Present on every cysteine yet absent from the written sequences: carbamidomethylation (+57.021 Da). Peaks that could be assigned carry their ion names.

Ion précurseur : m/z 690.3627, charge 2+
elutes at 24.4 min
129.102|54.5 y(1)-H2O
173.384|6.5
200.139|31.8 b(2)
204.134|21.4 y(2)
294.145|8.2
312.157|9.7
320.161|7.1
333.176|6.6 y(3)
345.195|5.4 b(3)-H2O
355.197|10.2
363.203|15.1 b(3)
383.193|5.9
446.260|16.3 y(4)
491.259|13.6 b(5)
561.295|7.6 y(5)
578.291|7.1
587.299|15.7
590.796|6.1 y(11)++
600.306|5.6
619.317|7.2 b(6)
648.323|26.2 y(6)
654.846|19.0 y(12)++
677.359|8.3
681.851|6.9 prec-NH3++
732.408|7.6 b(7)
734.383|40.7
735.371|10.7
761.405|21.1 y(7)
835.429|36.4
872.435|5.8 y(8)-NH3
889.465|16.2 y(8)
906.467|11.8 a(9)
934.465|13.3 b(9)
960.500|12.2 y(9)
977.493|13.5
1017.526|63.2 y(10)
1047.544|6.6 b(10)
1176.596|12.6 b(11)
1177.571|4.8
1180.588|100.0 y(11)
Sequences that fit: {"AKYGAQISDLEGK": "near certain"}
Theoretical neutral mass: 1378.7092 Da; Error: +1.2 ppm; Share of listed intensity explained: 73%; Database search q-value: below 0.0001; Organism: Ferrimicrobium acidiphilum; Observed mass: 1378.711 Da; Order not shown by the fragments: G12-K13

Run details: The sample under study is from Ferrimicrobium acidiphilum DSM 19497. Recorded for this sample: strain: DSM 19497; material: cells. Cleaved with trypsin. Run on Orbitrap Fusion, fragmented with HCD.